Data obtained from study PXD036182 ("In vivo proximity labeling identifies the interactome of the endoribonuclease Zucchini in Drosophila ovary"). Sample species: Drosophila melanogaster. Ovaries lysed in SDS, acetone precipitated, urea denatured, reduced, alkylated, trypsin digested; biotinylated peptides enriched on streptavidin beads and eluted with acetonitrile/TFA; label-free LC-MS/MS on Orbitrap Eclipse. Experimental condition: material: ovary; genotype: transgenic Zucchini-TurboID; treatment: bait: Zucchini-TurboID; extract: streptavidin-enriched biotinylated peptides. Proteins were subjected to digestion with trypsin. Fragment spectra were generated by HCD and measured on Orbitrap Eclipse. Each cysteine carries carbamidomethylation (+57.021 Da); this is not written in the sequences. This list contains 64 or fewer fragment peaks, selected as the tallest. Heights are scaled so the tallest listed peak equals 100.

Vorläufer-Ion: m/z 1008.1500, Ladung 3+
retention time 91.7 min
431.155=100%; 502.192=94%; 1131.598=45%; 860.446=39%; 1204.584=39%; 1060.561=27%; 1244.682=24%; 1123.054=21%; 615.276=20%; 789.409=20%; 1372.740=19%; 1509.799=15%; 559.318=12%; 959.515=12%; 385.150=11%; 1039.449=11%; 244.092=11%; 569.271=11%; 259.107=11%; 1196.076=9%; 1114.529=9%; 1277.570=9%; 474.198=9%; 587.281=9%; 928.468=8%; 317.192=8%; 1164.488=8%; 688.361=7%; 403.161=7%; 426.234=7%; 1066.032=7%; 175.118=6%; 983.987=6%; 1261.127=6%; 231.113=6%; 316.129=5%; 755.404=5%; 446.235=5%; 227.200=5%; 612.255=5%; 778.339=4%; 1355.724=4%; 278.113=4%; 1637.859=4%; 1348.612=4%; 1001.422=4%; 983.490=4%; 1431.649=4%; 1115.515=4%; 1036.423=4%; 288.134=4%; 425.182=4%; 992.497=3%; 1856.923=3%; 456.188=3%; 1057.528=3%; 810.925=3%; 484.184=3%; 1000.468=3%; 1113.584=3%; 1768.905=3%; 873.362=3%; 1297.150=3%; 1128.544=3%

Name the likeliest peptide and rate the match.
[-17.0265]-QFGDAIYNFQSMQHQIATVATEIEAAR, firm

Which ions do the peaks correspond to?
y(1) +R = 175.118, y(3) +AA = 317.192, y(4) +E = 446.235, y(5) +I = 559.318, y(6) +E = 688.361, y(7) +T = 789.409, y(8) +A = 860.446, y(9) +V = 959.515, y(10) +T = 1060.561, y(11) +A = 1131.598, y(12) +I = 1244.682, y(13) +Q = 1372.740, y(14) +H = 1509.799, y(14) 2+ = 755.404, y(15) +Q = 1637.859, y(16) +M = 1768.905, y(17) 2+ +S = 928.468, y(18) 2+ +Q = 992.497, y(19) 2+ +F = 1066.032, y(20) 2+ +N = 1123.054, y(21) 2+ +Y = 1204.584, y(22) 2+ +I = 1261.127, b(2) +[-17.0265]-QF = 259.107, b(3) +G = 316.129, b(4) +D = 431.155, b(5) +A = 502.192, b(6) +I = 615.276, b(7) +Y = 778.339, b(9) +NF = 1039.449, y(11)-H2O = 1113.584, y(13)-NH3 = 1355.724, y(15)-NH3 2+ = 810.925, y(18)-H2O 2+ = 983.490, y(18)-NH3 2+ = 983.987, y(19)-NH3 2+ = 1057.528, y(21)-NH3 2+ = 1196.076, b(5)-H2O = 484.184, a(2) = 231.113, a(3) = 288.134, a(4) = 403.161, a(5) = 474.198, a(6) = 587.281, internal-GDA = 244.092, internal-YN = 278.113, internal-YNF = 425.182

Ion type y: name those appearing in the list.
y1, y3, y4, y5, y6, y7, y8, y9, y10, y11, y12, y13, y14, y15, y16, y17, y18, y19, y20, y21 and y22.

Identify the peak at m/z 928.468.
m/z: 928.468 | Ion: y(17) 2+ | Description: the last 17 residues (SMQHQIATVATEIEAAR), charge 2+

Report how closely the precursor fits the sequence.
The calculated m/z is 1008.1503, so the error is -0.3 ppm.

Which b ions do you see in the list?
b2, b3, b4, b5, b6, b7 and b9.